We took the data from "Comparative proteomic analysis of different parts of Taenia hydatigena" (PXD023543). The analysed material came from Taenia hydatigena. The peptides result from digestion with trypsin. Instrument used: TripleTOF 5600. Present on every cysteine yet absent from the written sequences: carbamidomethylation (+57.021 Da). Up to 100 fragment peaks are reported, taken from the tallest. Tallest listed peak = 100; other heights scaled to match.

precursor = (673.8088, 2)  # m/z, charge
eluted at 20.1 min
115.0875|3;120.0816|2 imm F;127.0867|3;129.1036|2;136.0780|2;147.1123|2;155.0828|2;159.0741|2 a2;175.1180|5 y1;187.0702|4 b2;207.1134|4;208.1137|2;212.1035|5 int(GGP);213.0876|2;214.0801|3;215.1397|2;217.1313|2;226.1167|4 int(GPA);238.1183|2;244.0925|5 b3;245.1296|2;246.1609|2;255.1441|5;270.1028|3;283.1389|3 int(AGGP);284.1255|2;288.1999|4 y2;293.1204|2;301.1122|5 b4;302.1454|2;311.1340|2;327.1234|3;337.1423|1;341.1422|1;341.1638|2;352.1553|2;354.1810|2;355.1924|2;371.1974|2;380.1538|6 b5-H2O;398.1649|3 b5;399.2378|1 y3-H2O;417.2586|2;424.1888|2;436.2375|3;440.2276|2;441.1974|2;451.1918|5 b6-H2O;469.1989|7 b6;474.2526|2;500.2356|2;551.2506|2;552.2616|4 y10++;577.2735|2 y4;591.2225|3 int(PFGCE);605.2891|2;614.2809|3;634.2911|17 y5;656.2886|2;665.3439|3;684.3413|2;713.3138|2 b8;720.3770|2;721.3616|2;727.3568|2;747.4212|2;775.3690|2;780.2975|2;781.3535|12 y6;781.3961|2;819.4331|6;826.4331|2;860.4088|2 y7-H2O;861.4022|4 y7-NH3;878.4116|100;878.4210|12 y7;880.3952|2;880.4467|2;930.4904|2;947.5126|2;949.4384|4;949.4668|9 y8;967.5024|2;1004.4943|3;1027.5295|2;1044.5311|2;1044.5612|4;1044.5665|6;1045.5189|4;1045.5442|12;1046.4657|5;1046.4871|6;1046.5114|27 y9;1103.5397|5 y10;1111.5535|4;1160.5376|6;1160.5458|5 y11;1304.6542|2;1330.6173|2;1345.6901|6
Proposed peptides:
1) DAGGPAPFGCELR (confidence 0.99)
Mods: only the fixed ones; Formula: C57H87N17O19S; Monoisotopic mass: 1345.6085 Da; Bonds covered: 10 of 12; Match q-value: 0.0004; Source protein: Filamin-A (TcWFU_001143, A0ABR4QJZ7)